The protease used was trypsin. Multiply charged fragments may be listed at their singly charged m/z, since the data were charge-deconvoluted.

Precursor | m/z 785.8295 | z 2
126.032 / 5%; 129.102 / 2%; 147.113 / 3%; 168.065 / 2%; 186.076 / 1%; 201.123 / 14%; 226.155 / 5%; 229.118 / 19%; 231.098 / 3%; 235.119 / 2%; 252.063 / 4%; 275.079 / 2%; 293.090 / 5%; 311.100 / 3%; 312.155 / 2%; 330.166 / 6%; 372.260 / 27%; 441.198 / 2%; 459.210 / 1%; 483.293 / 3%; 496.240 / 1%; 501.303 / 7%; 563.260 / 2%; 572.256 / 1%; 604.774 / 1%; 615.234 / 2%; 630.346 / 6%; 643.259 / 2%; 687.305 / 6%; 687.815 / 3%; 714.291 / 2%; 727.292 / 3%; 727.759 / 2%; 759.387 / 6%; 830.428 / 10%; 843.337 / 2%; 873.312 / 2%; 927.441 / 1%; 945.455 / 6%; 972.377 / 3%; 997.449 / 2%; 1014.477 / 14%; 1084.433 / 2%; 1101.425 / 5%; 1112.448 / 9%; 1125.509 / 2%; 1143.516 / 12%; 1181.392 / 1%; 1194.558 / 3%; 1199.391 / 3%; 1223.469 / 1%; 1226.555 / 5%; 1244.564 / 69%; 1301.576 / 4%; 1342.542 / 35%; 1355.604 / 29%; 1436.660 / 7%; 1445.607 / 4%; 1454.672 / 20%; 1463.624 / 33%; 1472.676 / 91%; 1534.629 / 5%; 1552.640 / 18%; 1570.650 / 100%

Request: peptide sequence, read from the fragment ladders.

At charge 2+, a precursor m/z of 785.8295 gives a neutral mass of 1569.644 Da.

y ions read from the C-terminal end; the starting point is water plus a proton (19.018):
y1 147.113: +128.095 = K
y3 372.260: +225.147 = a gap that fits K + P (order open)
y4 501.303: +129.043 = E
y5 630.346: +129.043 = E
y6 759.387: +129.041 = E
y7 830.428: +71.041 = A
y8 945.455: +115.027 = D
y9 1112.448: +166.993 = S(+79.97)
y11 1342.542: +230.094 = a gap that fits E + T, or M + V (order open)
Remainder from the last y ion to MH+: 228.11 = a gap that fits D + L/I, or E + V, or M + P (order open)

b ladder (N-terminus first), start = proton (1.007):
b2 229.118: +228.111 = a gap that fits D + L/I, or E + V, or M + P (order open)
b3 330.166: +101.048 = T
b4 459.210: +129.044 = E
b? 1199.391: +740.181 = unidentified residues
Mass difference, last b ion to MH+ minus H2O: 353.25 = unidentified residues

The steps fix [228.111]TES[Phospho]DAEEE[225.147]K, where a mass stands for residues that they leave open.

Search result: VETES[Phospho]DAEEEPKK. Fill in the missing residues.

228.111 Da is VE, whose residues add up to 228.111.
225.147 Da is PK, whose residues add up to 225.148.
The peptide's calculated mass is 1569.645 Da.

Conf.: firm, 99%
Assigned peaks: y1-H2O 129.102, y1 147.113, a2 201.123, int. PK 226.155, b2 229.118, int. ET 231.098, b3-H2O 312.155, b3 330.166, y3 372.260, b4-H2O 441.198, b4 459.210, y4-H2O 483.293, y4 501.303, y10-H3PO4^2 572.256, y5 630.346, b6-H3PO4 643.259, y12-H3PO4^2 687.305, y12-H3PO4^2 M+1 687.815, b7-H3PO4 714.291, y12-H2O^2 727.292, y6 759.387, y7 830.428, b8-H3PO4 843.337, y8-H2O 927.441, y8 945.455, b9-H3PO4 972.377, y9-H3PO4 1014.477, b10-H3PO4 1101.425, y9 1112.448, y10-H3PO4 1143.516, b10-H2O 1181.392, b10 1199.391, y11-H3PO4 1244.564, y11 1342.542, prec 1570.650